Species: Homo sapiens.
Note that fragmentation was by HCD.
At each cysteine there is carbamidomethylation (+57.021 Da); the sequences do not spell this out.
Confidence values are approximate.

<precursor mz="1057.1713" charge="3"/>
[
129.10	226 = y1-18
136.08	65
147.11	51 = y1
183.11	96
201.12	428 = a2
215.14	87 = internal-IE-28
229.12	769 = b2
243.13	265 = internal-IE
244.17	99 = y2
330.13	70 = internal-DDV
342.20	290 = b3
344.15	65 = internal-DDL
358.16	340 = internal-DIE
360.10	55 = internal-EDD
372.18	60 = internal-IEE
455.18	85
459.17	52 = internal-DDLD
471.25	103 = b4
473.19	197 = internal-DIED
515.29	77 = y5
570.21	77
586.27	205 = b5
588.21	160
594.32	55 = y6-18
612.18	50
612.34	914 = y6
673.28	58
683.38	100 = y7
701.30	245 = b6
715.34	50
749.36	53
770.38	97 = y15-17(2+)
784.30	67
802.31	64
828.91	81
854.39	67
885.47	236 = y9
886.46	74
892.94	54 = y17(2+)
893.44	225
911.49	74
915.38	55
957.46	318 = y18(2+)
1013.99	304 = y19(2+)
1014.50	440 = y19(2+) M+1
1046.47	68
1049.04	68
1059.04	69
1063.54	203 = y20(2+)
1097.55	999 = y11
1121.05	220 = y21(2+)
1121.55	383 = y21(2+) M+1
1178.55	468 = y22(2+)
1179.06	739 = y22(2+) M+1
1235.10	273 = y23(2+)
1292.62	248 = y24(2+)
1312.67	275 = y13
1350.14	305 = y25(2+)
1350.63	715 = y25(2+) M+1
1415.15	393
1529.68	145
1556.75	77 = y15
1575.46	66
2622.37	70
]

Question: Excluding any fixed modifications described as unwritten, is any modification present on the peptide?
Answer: Modifications to report: none.

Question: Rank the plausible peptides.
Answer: IDIEDDLDDVIEEVEDSKPDTTAPPSSPK
Chance of being right: 99%

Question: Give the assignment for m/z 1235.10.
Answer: The ion y23(2+) accounts for m/z 1235.10: the last 23 residues (LDDVIEEVEDSKPDTTAPPSSPK), charge 2+.

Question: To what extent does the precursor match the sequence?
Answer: Taking 1057.1647 as the calculated m/z, the error equals +6.3 ppm.